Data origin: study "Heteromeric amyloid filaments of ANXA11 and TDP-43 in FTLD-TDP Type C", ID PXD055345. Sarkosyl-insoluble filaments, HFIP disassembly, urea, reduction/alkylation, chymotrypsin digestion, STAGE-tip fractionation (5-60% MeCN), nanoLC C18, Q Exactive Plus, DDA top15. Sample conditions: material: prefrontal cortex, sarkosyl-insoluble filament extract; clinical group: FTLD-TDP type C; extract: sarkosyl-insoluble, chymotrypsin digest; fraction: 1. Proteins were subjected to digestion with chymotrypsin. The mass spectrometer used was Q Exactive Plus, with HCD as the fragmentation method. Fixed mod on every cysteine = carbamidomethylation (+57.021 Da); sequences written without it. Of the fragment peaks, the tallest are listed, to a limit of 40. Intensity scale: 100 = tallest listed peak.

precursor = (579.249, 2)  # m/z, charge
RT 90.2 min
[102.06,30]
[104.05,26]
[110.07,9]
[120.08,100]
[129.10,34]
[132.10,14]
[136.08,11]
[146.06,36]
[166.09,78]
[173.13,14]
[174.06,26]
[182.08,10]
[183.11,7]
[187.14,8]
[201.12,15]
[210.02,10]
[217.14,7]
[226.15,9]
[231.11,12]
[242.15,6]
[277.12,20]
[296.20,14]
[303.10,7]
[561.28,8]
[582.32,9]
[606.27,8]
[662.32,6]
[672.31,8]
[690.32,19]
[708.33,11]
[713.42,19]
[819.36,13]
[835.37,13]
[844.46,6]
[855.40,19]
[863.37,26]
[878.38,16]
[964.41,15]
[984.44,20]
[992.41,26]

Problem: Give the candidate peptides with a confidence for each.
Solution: [Acetyl]-MEFRQEEF [99%]

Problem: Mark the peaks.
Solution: 120.08 imm. F, 166.09 y1, 146.06 a1, 102.06 imm. E, 174.06 b1, 992.41 b7, 104.05 imm. M, 863.37 b6, 984.44 y7, 277.12 y2-H2O, 855.40 y6, 690.32 y5-H2O, 964.41 a7, 835.37 a6, 708.33 y5, 561.28 int EFRQ, 606.27 b4, 303.10 b2

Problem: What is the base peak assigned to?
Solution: The identity of the m/z 120.08 peak is imm. F: the immonium ion of phenylalanine.